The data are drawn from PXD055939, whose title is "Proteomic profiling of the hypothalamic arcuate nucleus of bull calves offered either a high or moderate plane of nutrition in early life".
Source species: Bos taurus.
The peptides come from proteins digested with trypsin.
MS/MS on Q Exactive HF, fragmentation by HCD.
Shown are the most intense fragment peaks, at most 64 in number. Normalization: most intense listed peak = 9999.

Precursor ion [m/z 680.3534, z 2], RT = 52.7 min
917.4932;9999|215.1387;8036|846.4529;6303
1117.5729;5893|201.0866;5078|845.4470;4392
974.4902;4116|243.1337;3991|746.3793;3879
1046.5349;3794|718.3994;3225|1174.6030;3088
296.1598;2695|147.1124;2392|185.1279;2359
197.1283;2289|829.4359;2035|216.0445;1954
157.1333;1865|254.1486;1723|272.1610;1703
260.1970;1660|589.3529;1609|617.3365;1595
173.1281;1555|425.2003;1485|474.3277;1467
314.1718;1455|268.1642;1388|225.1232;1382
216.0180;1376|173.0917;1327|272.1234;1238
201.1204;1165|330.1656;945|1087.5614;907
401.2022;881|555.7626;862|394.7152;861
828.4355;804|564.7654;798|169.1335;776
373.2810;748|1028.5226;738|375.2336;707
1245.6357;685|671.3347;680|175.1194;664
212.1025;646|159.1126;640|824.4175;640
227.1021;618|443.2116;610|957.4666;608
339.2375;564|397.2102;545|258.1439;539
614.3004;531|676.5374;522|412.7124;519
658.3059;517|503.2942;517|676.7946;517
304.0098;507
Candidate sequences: {"ELAEAQEDTILK": "almost certain"}
Bond coverage: 10 of 11; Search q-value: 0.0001; Neutral mass: 1358.692 Da; Residues the ladder does not order: E1-L2
Fragment annotation: y1 at 147.1124 | y2 at 260.1970 | y3 at 373.2810 | y4 at 474.3277 | y5 at 589.3529 | y6 at 718.3994 | y7 at 846.4529 | y8 at 917.4932 | y9 at 1046.5349 | y10 at 1117.5729 | b2 at 243.1337 | b3 at 314.1718 | b4 at 443.2116 | y7-NH3 at 829.4359 | y9-H2O at 1028.5226 | b2-H2O at 225.1232 | b3-H2O at 296.1598 | b4-H2O at 425.2003 | a2 at 215.1387 | int LA-CO at 157.1333 | int AE-CO at 173.0917 | int LA at 185.1279 | int AE at 201.0866 | int AEA at 272.1234 | int DTI at 330.1656